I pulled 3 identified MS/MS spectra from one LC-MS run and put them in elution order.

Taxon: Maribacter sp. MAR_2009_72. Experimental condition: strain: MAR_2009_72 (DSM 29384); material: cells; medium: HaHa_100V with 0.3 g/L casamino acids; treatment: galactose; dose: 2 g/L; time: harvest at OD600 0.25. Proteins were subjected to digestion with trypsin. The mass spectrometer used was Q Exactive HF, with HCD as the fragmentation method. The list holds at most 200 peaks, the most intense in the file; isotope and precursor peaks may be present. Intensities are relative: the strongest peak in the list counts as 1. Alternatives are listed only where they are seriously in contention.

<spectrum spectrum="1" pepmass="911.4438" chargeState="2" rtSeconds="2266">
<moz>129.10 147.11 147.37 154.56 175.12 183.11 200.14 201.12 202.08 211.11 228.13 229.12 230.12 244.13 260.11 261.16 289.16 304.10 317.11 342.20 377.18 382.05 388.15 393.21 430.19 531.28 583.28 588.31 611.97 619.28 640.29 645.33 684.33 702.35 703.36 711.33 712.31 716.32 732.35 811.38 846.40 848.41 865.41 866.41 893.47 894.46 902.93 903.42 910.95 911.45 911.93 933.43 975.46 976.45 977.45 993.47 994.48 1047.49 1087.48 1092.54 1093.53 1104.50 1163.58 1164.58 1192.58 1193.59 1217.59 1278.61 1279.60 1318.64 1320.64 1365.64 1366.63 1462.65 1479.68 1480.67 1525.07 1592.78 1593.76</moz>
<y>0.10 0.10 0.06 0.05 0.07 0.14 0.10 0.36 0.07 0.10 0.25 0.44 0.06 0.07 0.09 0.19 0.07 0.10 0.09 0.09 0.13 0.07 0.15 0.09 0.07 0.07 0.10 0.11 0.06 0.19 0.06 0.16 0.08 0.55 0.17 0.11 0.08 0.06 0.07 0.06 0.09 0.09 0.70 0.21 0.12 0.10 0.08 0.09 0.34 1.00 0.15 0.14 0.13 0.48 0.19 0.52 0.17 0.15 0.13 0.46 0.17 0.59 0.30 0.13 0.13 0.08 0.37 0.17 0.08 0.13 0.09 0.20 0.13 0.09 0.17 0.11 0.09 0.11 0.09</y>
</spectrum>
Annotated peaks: 147.11 (y1 +K) | 261.16 (y2 +N) | 531.28 (y5 +GNV) | 588.31 (y6 +G) | 645.33 (y7 +G) | 702.35 (y8 +G) | 865.41 (y9 +Y) | 993.47 (y10 +Q) | 1092.54 (y11 +V) | 1163.58 (y12 +A) | 1278.61 (y13 +D) | 1365.64 (y14 +S) | 1479.68 (y15 +N) | 1592.78 (y16 +L) | 229.12 (b2 +EV) | 342.20 (b3 +L) | 129.10 (y1-H2O) | 244.13 (y2-NH3) | 976.45 (y10-NH3) | 1462.65 (y15-NH3) | 211.11 (b2-H2O) | 640.29 (b6-H2O) | 711.33 (b7-H2O) | 712.31 (b7-NH3) | 811.38 (b8-NH3) | 201.12 (a2) | 200.14 (internal-LN-CO) | 202.08 (internal-NS) | 228.13 (internal-LN) | 317.11 (internal-NSD) | 388.15 (internal-NSDA) | 230.12 (b2 13C) | 703.36 (y8 13C) | 866.41 (y9 13C) | 977.45 (y10-NH3 13C) | 994.48 (y10 13C) | 1164.58 (y12 13C) | 1279.60 (y13 13C) | 1366.63 (y14 13C) | 1480.67 (y15 13C)
Top hit: EVLNSDAVQYGGGGNVNK as its M+1 isotope [secure, 99%]
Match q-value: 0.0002 | Residues the ladder does not order: E1-V2, G14-V16

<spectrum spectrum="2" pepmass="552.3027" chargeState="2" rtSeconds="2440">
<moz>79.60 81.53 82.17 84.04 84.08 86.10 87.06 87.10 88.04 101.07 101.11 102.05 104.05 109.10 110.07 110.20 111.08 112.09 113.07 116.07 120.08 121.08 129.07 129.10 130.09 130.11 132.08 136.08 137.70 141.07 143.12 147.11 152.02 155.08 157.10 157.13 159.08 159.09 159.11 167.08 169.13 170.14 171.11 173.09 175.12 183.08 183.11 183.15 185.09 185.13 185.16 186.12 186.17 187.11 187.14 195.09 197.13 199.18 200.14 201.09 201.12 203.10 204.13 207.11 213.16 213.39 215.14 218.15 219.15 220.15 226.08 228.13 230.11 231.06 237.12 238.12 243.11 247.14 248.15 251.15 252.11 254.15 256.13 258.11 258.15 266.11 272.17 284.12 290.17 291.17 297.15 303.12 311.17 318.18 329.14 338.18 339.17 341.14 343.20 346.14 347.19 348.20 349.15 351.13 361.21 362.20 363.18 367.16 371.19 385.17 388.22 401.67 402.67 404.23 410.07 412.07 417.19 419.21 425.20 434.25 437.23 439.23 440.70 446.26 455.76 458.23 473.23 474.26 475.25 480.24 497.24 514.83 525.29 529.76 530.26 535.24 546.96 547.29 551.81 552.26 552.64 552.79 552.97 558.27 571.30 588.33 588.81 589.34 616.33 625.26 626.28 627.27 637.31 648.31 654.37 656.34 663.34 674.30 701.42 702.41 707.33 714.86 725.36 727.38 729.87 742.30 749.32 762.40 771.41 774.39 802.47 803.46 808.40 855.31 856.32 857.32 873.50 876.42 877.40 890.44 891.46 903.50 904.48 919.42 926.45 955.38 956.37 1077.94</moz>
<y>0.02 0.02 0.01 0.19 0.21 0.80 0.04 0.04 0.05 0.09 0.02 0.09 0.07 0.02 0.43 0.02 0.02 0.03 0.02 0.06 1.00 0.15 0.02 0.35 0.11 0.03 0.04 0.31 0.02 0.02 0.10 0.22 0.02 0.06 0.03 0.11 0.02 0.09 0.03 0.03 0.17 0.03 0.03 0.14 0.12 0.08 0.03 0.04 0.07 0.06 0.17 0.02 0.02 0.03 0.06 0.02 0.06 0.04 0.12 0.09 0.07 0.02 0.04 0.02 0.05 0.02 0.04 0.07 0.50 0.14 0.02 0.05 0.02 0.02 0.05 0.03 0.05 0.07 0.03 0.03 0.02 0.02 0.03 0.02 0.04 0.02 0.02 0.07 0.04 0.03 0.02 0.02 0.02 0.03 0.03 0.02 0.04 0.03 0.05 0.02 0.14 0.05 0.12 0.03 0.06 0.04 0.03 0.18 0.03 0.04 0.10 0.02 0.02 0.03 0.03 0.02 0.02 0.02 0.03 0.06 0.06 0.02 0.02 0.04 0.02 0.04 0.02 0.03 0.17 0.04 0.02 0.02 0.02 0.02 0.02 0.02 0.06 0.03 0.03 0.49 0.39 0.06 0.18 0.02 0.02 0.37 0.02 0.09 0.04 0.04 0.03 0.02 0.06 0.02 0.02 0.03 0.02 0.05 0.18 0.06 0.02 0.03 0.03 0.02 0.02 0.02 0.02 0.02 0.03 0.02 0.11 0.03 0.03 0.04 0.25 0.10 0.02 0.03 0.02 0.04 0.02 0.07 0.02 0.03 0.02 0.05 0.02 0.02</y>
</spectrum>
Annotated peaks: 147.11 (y1 +K) | 218.15 (y2 +A) | 361.21 (y3 +E[Methyl]) | 475.25 (y4 +N) | 588.33 (y5 +L) | 701.42 (y6 +L) | 802.47 (y7 +T) | 903.50 (y8 +T) | 201.09 (b2 +EA) | 129.10 (y1-H2O) | 130.09 (y1-NH3) | 200.14 (y2-H2O) | 201.12 (y2-NH3) | 343.20 (y3-H2O) | 458.23 (y4-NH3) | 571.30 (y5-NH3) | 183.08 (b2-H2O) | 284.12 (b3-H2O) | 385.17 (b4-H2O) | 102.05 (a1) | 173.09 (a2) | 329.14 (internal-NE[Methyl]A) | 371.19 (internal-LNE[Methyl]) | 84.04 (E-H2O immonium) | 84.08 (K-NH3 immonium) | 86.10 (L/I immonium) | 87.06 (N immonium) | 101.11 (K immonium) | 87.10 (L/I immonium 13C) | 130.11 (y1-H2O 13C) | 589.34 (y5 13C) | 803.46 (y7 13C)
Top hit: EATTLLNE[Methyl]AK [probable, 90%]
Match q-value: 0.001 | Residues the ladder does not order: E1-A2

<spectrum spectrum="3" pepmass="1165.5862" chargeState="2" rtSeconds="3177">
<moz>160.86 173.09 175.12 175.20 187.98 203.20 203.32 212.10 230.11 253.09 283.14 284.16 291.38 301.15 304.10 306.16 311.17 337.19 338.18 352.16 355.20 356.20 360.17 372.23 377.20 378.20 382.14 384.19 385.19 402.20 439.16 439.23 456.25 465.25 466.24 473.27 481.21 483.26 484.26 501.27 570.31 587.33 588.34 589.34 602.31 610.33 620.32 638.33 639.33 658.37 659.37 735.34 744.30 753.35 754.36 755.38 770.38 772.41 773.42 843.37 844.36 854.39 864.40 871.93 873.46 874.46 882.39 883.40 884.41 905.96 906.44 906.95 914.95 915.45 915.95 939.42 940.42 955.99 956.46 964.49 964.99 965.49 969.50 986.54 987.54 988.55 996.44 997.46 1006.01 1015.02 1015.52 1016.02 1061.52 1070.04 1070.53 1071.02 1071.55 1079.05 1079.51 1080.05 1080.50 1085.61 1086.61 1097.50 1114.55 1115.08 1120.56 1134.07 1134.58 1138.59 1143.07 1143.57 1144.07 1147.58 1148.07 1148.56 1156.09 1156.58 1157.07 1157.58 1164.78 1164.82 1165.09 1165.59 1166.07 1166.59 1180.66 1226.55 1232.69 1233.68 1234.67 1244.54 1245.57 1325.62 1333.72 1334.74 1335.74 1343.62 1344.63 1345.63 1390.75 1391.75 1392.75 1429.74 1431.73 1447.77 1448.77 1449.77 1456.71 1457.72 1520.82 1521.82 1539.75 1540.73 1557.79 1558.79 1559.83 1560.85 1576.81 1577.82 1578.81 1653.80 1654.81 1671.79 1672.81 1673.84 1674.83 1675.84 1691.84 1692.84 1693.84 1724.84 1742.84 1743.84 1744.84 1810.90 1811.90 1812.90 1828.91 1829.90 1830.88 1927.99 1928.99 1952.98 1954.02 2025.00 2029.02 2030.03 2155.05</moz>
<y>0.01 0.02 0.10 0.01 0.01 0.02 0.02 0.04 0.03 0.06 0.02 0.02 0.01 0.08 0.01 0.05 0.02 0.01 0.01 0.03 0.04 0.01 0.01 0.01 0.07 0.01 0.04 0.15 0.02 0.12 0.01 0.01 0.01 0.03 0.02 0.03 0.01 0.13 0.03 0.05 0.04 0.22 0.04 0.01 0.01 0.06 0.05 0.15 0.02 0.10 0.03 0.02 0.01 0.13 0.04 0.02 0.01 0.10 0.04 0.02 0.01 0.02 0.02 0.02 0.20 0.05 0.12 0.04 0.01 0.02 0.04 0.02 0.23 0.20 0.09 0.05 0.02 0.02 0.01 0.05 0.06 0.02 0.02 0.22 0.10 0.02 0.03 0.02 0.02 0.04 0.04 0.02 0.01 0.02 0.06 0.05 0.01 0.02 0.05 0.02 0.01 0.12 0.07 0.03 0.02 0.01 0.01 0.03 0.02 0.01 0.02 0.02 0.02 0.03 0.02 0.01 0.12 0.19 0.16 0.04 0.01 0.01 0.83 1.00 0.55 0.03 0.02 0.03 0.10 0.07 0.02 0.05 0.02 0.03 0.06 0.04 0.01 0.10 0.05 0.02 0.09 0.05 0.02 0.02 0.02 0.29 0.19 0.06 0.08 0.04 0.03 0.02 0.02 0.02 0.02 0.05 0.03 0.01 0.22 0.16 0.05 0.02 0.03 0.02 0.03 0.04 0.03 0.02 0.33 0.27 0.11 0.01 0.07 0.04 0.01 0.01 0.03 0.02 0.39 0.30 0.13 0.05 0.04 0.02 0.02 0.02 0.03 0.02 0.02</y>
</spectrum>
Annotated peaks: 175.12 (y1 +R) | 306.16 (y2 +M) | 377.20 (y3 +A) | 587.33 (y5 +PI) | 658.37 (y6 +A) | 772.41 (y7 +N) | 873.46 (y8 +T) | 986.54 (y9 +L) | 1085.61 (y10 +V) | 1232.69 (y11 +F) | 1333.72 (y12 +T) | 1390.75 (y13 +G) | 1447.77 (y14 +G) | 1576.81 (y15 +E) | 1691.84 (y16 +D) | 1828.91 (y17 +H) | 914.95 (y17++) | 1927.99 (y18 +V) | 964.49 (y18++) | 2029.02 (y19 +T) | 1015.02 (y19++) | 1079.05 (y20++ +Q) | 1114.55 (y21++ +A) | 173.09 (b2 +TA) | 301.15 (b3 +Q) | 402.20 (b4 +T) | 501.27 (b5 +V) | 638.33 (b6 +H) | 753.35 (b7 +D) | 882.39 (b8 +E) | 939.42 (b9 +G) | 996.44 (b10 +G) | 1244.54 (b12 +TF) | 1343.62 (b13 +V) | 1456.71 (b14 +L) | 1671.79 (b16 +TN) | 1742.84 (b17 +A) | 871.93 (b17++) | 1952.98 (b19 +PI) | 2155.05 (b21 +AM) | 360.17 (y3-NH3) | 570.31 (y5-NH3) | 755.38 (y7-NH3) | 969.50 (y9-NH3) | 1429.74 (y14-H2O) | 1558.79 (y15-H2O) | 1673.84 (y16-H2O) | 1810.90 (y17-H2O) | 1811.90 (y17-NH3) | 905.96 (y17-H2O++) | 906.44 (y17-NH3++) | 955.99 (y18-NH3++) | 1006.01 (y19-H2O++) | 1070.04 (y20-H2O++) | 1070.53 (y20-NH3++) | 283.14 (b3-H2O) | 384.19 (b4-H2O) | 483.26 (b5-H2O) | 620.32 (b6-H2O) | 735.34 (b7-H2O) | 864.40 (b8-H2O) | 1226.55 (b12-H2O) | 1325.62 (b13-H2O) | 1539.75 (b15-H2O) | 1540.73 (b15-NH3) | 770.38 (b15-H2O++) | 1653.80 (b16-H2O) | 1724.84 (b17-H2O) | 473.27 (a5) | 610.33 (a6) | 1156.09 (p-H2O++) | 1156.58 (p-NH3++) | 212.10 (internal-QT-H2O) | 230.11 (internal-QT) | 253.09 (internal-HD) | 338.18 (internal-TVH) | 352.16 (internal-VHD) | 382.14 (internal-HDE) | 439.16 (internal-HDEG) | 466.24 (internal-QTVH) | 378.20 (y3 13C) | 385.19 (b4-H2O 13C) | 484.26 (b5-H2O 13C) | 588.34 (y5 13C) | 589.34 (y5 13C2) | 639.33 (b6 13C) | 659.37 (y6 13C) | 754.36 (b7 13C) | 773.42 (y7 13C) | 874.46 (y8 13C) | 883.40 (b8 13C) | 884.41 (b8 13C2) | 906.95 (y17-NH3++ 13C) | 915.45 (y17++ 13C) | 915.95 (y17++ 13C2) | 940.42 (b9 13C) | 964.99 (y18++ 13C) | 965.49 (y18++ 13C2) | 987.54 (y9 13C) | 988.55 (y9 13C2) | 1015.52 (y19++ 13C) | 1016.02 (y19++ 13C2) | 1071.02 (y20-NH3++ 13C) | 1086.61 (y10 13C) | 1157.07 (p-NH3++ 13C) | 1157.58 (p-NH3++ 13C2) | 1344.63 (b13 13C) | 1345.63 (b13 13C2) | 1391.75 (y13 13C) | 1392.75 (y13 13C2) | 1448.77 (y14 13C) | 1449.77 (y14 13C2) | 1457.72 (b14 13C) | 1577.82 (y15 13C) | 1578.81 (y15 13C2) | 1654.81 (b16-H2O 13C) | 1674.83 (y16-H2O 13C) | 1675.84 (y16-H2O 13C2) | 1692.84 (y16 13C) | 1693.84 (y16 13C2) | 1743.84 (b17 13C) | 1744.84 (b17 13C2) | 1812.90 (y17-NH3 13C) | 1928.99 (y18 13C) | 2030.03 (y19 13C)
Top hit: TAQTVHDEGGTFVLTNAPIAMR as its M+1 isotope [secure, 99%]
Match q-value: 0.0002 | Residues the ladder does not order: P18-I19